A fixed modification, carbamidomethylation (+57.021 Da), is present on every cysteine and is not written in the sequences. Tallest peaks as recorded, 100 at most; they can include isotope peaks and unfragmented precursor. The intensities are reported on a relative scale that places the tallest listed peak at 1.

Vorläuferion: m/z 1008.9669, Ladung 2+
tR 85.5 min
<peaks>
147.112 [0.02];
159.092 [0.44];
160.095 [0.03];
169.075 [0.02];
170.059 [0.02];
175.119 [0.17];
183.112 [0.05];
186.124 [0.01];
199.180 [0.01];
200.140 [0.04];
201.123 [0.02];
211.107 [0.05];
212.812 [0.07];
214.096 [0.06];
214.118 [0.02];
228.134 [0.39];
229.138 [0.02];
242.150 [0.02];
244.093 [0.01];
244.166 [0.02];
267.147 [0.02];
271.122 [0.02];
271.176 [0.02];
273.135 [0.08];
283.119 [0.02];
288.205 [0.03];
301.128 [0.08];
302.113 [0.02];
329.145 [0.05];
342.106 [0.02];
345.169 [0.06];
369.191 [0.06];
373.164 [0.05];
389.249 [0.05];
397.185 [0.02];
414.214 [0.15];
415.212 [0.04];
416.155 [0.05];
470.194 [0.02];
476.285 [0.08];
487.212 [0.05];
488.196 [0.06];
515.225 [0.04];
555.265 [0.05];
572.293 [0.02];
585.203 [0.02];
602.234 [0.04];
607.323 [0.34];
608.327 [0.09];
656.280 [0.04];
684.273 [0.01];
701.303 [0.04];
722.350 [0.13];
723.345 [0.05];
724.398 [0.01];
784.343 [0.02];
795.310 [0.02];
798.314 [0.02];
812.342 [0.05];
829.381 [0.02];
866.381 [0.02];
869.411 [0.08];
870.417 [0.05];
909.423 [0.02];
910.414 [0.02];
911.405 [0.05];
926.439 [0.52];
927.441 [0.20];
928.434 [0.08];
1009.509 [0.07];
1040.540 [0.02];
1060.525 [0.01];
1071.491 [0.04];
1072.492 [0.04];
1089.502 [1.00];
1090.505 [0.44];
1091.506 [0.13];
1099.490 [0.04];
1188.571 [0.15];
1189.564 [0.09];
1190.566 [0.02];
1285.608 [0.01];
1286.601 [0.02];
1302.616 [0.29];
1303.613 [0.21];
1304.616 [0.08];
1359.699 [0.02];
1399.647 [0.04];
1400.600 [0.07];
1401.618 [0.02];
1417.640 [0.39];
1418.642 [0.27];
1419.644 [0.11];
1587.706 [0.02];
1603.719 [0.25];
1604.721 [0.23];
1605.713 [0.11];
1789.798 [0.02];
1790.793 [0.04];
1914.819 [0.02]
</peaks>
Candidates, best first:
- INWWDNVYGFDMSTIR, probability 0.99
Modifications: none
Molecular formula: C93H129N23O26S
Precursor mass error: -0.4 ppm
From protein: type I protein arginine methyltransferase (DPMN_001207, A0A9D4MKI6)
Protein positions: 192-207
Order not shown by the fragments: I1-N2
Identified fragments: 159.092 W immonium, 160.095 W immonium iso1, 175.119 y1, 186.124 int NV-CO, 200.140 a2, 211.107 b2-NH3, 214.118 int NV, 228.134 b2, 229.138 b2 iso1, 271.176 y2-NH3, 273.135 int NW-CO, 288.205 y2, 301.128 int NW, 302.113 int WD, 329.145 int DNV, 345.169 int WW-CO, 373.164 int WW, 389.249 y3, 397.185 b3-NH3, 414.214 b3, 416.155 int WDN, 476.285 y4, 487.212 int NWW, 488.196 int WWD, 515.225 int WDNV, 602.234 int NWWD, 607.323 y5, 608.327 y5 iso1, 722.350 y6, 812.342 b6-NH3, 869.411 y7, 870.417 y7 iso1, 910.414 b7-H2O, 911.405 b7-NH3, 926.439 y8, 927.441 y8 iso1, 1071.491 y9-H2O, 1072.492 y9-H2O iso1, 1089.502 y9, 1090.505 y9 iso1, 1091.506 y9 iso2, 1188.571 y10, 1189.564 y10 iso1, 1190.566 y10 iso2, 1302.616 y11, 1303.613 y11 iso1, 1304.616 y11 iso2, 1417.640 y12, 1418.642 y12 iso1, 1419.644 y12 iso2, 1603.719 y13, 1604.721 y13 iso1, 1605.713 y13 iso2, 1789.798 y14, 1790.793 y14 iso1

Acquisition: This one is from Dreissena polymorpha. Enzyme: trypsin. Instrument = Q Exactive.